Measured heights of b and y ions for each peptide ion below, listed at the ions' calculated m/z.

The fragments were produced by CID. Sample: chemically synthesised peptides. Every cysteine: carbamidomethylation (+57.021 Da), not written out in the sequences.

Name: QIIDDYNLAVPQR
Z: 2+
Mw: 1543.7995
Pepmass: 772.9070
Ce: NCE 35
mass_to_charge: [242.150, 303.178, 342.214, 355.234, 400.230, 470.261, 499.299, 570.336, 585.288, 595.794, 652.336, 683.420, 748.351, 797.463, 862.394, 960.526, 975.478, 1046.515, 1075.553, 1145.584, 1190.580, 1242.636, 1303.664, 1370.695, 1416.748]
h: [1, 1, 1, 1, 100, 1, 27, 13, 1, 1, 1, 4, 2, 5, 2, 5, 5, 14, 3, 63, 6, 1, 10, 1, 1]
ion: ["b2", "y2", "y6 2+", "b3", "y3", "b4", "y4", "y5", "b5", "y10 2+", "y11 2+", "y6", "b6", "y7", "b7", "y8", "b8", "b9", "y9", "b10", "y10", "b11", "y11", "b12", "y12"]

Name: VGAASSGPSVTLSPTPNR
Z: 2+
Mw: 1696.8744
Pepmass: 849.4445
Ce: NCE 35
mass_to_charge: [289.162, 299.171, 386.203, 386.215, 473.235, 487.262, 530.257, 536.293, 584.315, 613.330, 627.310, 656.846, 671.347, 700.362, 714.342, 735.881, 771.400, 784.431, 799.910, 813.410, 885.479, 914.458, 984.547, 1027.542, 1071.579, 1114.574, 1168.632, 1211.627, 1225.654, 1312.674, 1312.686, 1399.718, 1409.727, 1470.755, 1523.770, 1541.792, 1598.813]
h: [1, 2, 17, 17, 2, 3, 4, 1, 74, 2, 1, 2, 100, 7, 3, 8, 5, 24, 4, 20, 98, 5, 12, 20, 4, 17, 71, 1, 58, 44, 44, 21, 1, 2, 3, 1, 1]
ion: ["y2", "b4", "b5", "y3", "b6", "y4", "b7", "y10 2+", "y5", "y12 2+", "b8", "y13 2+", "y6", "y14 2+", "b9", "y15 2+", "y16 2+", "y7", "y17 2+", "b10", "y8", "b11", "y9", "b12", "y10", "b13", "y11", "b14", "y12", "b15", "y13", "y14", "b16", "y15", "b17", "y16", "y17"]

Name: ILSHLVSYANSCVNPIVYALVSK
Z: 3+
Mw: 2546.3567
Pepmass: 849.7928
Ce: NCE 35
mass_to_charge: [259.171, 282.679, 314.207, 332.213, 333.213, 375.729, 390.237, 446.297, 451.266, 457.261, 495.305, 517.334, 549.801, 552.327, 564.350, 593.317, 601.861, 663.419, 673.332, 680.398, 722.866, 725.392, 750.451, 779.466, 779.888, 782.414, 817.932, 828.414, 884.956, 892.550, 899.464, 913.514, 934.490, 942.980, 984.551, 989.603, 992.514, 1016.022, 1051.541, 1098.594, 1103.646, 1108.083, 1117.586, 1157.617, 1185.626, 1201.133, 1202.714, 1217.644, 1345.657, 1362.745, 1444.725, 1449.777, 1558.768, 1563.820, 1634.857]
h: [1, 1, 1, 1, 5, 1, 1, 7, 1, 1, 28, 12, 9, 22, 4, 15, 8, 22, 19, 33, 29, 14, 10, 54, 54, 18, 11, 16, 4, 9, 4, 12, 12, 16, 19, 100, 4, 5, 11, 16, 94, 13, 5, 15, 7, 2, 31, 1, 8, 7, 13, 3, 5, 1, 1]
ion: ["y5 2+", "b5 2+", "b3", "b6 2+", "y3", "b7 2+", "y7 2+", "y4", "b4", "b8 2+", "y9 2+", "y5", "b10 2+", "y10 2+", "b5", "b11 2+", "y11 2+", "b6", "b12 2+", "y6", "b13 2+", "y13 2+", "b7", "y7", "b14 2+", "y14 2+", "y15 2+", "b15 2+", "b16 2+", "y8", "y16 2+", "b8", "b17 2+", "y17 2+", "b9", "y9", "y18 2+", "b18 2+", "b19 2+", "b10", "y10", "b20 2+", "y20 2+", "b21 2+", "b11", "b22 2+", "y11", "y22 2+", "b12", "y12", "b13", "y13", "b14", "y14", "y15"]

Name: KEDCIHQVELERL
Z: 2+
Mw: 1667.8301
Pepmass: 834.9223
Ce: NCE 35
mass_to_charge: [258.145, 288.203, 373.172, 379.724, 392.176, 417.246, 505.740, 512.283, 530.330, 533.202, 568.825, 570.261, 626.803, 646.286, 648.840, 659.372, 691.324, 706.354, 758.441, 769.375, 770.875, 783.345, 886.499, 911.404, 1010.472, 1023.558, 1136.642, 1139.515, 1252.599, 1296.673, 1381.642, 1411.700, 1540.742]
h: [2, 8, 9, 1, 1, 9, 1, 8, 31, 2, 3, 1, 1, 18, 12, 38, 1, 47, 52, 50, 39, 38, 48, 22, 25, 100, 17, 25, 4, 32, 12, 11, 3]
ion: ["b2", "y2", "b3", "y6 2+", "b6 2+", "y3", "b8 2+", "y8 2+", "y4", "b4", "y9 2+", "b9 2+", "b10 2+", "b5", "y10 2+", "y5", "b11 2+", "y11 2+", "y6", "b12 2+", "y12 2+", "b6", "y7", "b7", "b8", "y8", "y9", "b9", "b10", "y10", "b11", "y11", "y12"]

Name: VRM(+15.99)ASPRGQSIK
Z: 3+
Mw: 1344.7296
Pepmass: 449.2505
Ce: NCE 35
mass_to_charge: [147.113, 256.177, 260.197, 281.144, 344.709, 347.229, 393.235, 403.212, 407.721, 436.232, 436.751, 472.270, 474.249, 475.287, 500.261, 532.309, 543.777, 545.787, 561.281, 600.319, 688.410, 785.463, 814.435]
h: [12, 4, 4, 3, 1, 1, 3, 2, 2, 1, 6, 3, 1, 1, 4, 2, 60, 7, 3, 100, 1, 2, 1]
ion: ["y1", "b2", "y2", "b5 2+", "y6 2+", "y3", "y7 2+", "b3", "b7 2+", "b8 2+", "y8 2+", "y9 2+", "b4", "y4", "b9 2+", "y5", "b10 2+", "y10 2+", "b5", "b11 2+", "y6", "y7", "b7"]

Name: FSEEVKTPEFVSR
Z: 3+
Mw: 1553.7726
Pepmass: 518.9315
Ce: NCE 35
mass_to_charge: [175.119, 181.113, 235.108, 254.648, 262.151, 319.169, 360.682, 361.219, 364.150, 367.695, 411.206, 418.219, 459.732, 482.267, 493.193, 508.288, 531.801, 592.261, 596.322, 597.787, 637.330, 647.322, 660.843, 690.838, 704.359, 720.356, 734.383, 821.404, 835.431, 963.526, 1047.499, 1194.568]
h: [1, 1, 12, 2, 4, 1, 1, 7, 3, 21, 2, 6, 1, 11, 7, 14, 15, 5, 26, 3, 3, 15, 100, 1, 36, 3, 8, 8, 4, 1, 2, 1]
ion: ["y1", "y3 2+", "b2", "y4 2+", "y2", "y5 2+", "b6 2+", "y3", "b3", "y6 2+", "b7 2+", "y7 2+", "b8 2+", "y8 2+", "b4", "y4", "y9 2+", "b5", "y10 2+", "b10 2+", "y5", "b11 2+", "y11 2+", "b12 2+", "y12 2+", "b6", "y6", "b7", "y7", "y8", "b9", "b10"]